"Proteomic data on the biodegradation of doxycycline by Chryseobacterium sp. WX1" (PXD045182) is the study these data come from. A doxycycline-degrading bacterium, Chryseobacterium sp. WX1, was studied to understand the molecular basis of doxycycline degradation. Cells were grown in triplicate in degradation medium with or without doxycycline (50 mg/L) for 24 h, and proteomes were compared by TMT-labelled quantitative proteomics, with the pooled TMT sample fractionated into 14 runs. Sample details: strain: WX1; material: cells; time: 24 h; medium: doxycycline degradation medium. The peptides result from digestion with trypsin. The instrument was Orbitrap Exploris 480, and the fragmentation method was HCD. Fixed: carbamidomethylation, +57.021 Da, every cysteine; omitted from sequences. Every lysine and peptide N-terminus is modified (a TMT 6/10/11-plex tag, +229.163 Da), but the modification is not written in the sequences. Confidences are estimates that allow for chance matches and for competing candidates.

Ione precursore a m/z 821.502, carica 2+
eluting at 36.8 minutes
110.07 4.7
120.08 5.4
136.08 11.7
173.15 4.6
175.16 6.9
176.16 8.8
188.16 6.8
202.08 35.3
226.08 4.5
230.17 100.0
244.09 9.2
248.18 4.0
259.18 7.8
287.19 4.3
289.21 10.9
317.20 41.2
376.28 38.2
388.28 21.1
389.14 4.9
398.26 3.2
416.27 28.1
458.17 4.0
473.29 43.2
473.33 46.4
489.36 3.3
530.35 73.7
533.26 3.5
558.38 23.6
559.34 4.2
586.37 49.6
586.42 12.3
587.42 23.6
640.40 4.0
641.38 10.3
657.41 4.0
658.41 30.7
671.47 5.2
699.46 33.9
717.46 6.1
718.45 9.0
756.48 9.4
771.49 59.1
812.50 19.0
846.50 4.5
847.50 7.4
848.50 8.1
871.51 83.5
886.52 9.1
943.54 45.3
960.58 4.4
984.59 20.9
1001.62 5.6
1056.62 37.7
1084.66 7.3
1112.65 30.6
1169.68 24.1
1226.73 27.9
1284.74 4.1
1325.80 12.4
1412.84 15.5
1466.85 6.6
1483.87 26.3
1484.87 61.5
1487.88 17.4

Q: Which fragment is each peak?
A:
- 376.28: y1 +K
- 473.33: y2 +P
- 530.35: y3 +G
- 658.41: y4 +Q
- 771.49: y5 +L
- 886.52: y6 +D
- 943.54: y7 +G
- 1056.62: y8 +L
- 1226.73: y10 +GI
- 1325.80: y11 +V
- 317.20: b1 +S
- 416.27: b2 +V
- 473.29: b3 +G
- 699.46: b5 +IL
- 756.48: b6 +G
- 871.51: b7 +D
- 984.59: b8 +L
- 1112.65: b9 +Q
- 1169.68: b10 +G
- 640.40: y4-H2O
- 641.38: y4-NH3
- 398.26: b2-H2O
- 289.21: a1
- 388.28: a2
- 671.47: a5
- 1084.66: a9
- 812.50: precursor-H2O²⁺
- 230.17: cleaved tag

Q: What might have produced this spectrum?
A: SVGILGDLQGPK (99%)

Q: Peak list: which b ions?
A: b1, b2, b3, b5, b6, b7, b8, b9 and b10.

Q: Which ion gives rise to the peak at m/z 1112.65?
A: The annotation at m/z 1112.65 is b9, which stands for the first 9 residues (SVGILGDLQ), charge 1+.